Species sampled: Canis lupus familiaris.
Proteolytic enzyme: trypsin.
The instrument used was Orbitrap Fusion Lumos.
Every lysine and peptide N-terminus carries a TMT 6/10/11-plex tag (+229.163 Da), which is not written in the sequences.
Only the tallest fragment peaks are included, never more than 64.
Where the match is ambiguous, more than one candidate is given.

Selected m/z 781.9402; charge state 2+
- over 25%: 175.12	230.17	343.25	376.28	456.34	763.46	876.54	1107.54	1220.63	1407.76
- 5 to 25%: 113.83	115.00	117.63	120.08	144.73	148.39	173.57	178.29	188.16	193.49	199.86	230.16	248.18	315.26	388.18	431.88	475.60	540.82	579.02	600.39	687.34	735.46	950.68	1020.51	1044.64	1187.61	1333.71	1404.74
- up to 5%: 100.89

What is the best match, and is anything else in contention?
#1 LLSGYLPANTER, 0.99

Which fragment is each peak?
| m/z | ion |
|---|---|
| 175.12 | y1 |
| 687.34 | y6 |
| 1020.51 | y9 |
| 1107.54 | y10 |
| 1220.63 | y11 |
| 343.25 | b1 |
| 456.34 | b2 |
| 600.39 | b4 |
| 763.46 | b5 |
| 876.54 | b6 |
| 1044.64 | b8 |
| 388.18 | y3-NH3 |
| 315.26 | a1 |
| 735.46 | a5 |
| 230.17 | cleaved tag |